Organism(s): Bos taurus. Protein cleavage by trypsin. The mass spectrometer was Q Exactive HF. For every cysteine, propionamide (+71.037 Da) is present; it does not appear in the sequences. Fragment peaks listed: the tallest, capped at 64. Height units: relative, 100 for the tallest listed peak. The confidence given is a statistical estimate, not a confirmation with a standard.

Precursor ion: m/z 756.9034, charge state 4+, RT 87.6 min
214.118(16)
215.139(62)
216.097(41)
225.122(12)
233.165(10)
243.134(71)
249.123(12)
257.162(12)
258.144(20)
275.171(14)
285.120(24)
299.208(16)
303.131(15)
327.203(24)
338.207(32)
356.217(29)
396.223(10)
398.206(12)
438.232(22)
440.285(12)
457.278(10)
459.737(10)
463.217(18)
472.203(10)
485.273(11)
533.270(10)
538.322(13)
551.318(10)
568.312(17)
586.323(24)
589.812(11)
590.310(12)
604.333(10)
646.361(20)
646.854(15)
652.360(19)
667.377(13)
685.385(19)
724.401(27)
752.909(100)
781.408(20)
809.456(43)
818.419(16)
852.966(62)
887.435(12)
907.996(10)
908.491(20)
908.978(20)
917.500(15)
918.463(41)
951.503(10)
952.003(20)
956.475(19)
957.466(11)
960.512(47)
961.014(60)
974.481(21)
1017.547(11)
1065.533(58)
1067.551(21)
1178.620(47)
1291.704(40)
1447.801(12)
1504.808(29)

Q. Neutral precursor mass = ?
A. By the relation M = (m/z − 1.00728) × 4, M is 3023.584 Da.

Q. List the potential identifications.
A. ELLFTVDSSISQSIGGVILFHETLYQK - secure

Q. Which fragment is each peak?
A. 214.118 -> int GGV, 215.139 -> a2, 216.097 -> int SQ, 225.122 -> b2-H2O, 243.134 -> b2, 249.123 -> int FT, 257.162 -> y2-H2O, 258.144 -> y2-NH3, 275.171 -> y2, 285.120 -> int SQS-H2O, 303.131 -> int SQS, 327.203 -> int IGGV, 338.207 -> b3-H2O, 356.217 -> b3, 438.232 -> y3, 459.737 -> y7^2, 463.217 -> int FTVD, 485.273 -> b4-H2O, 533.270 -> y8^2, 551.318 -> y4, 586.323 -> b5-H2O, 589.812 -> y9^2, 590.310 -> y9^2 M+1, 604.333 -> b5, 646.361 -> y10^2, 652.360 -> y5, 685.385 -> b6-H2O, 724.401 -> y12^2, 752.909 -> y13^2, 781.408 -> y6, 809.456 -> y14^2, 818.419 -> b7, 852.966 -> y15^2, 907.996 -> y16-H2O^2, 908.491 -> y16-NH3^2, 918.463 -> y7, 951.503 -> y17-H2O^2, 952.003 -> y17-NH3^2, 960.512 -> y17^2, 961.014 -> y17^2 M+1, 974.481 -> b9-H2O, 1065.533 -> y8, 1178.620 -> y9, 1291.704 -> y10, 1447.801 -> y12, 1504.808 -> y13

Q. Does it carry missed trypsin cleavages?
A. It has none.

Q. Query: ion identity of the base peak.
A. That's y13^2 at m/z 752.909, in other words the last 13 residues (GGVILFHETLYQK), charge 2+.

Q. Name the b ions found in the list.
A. b2, b3, b5 and b7.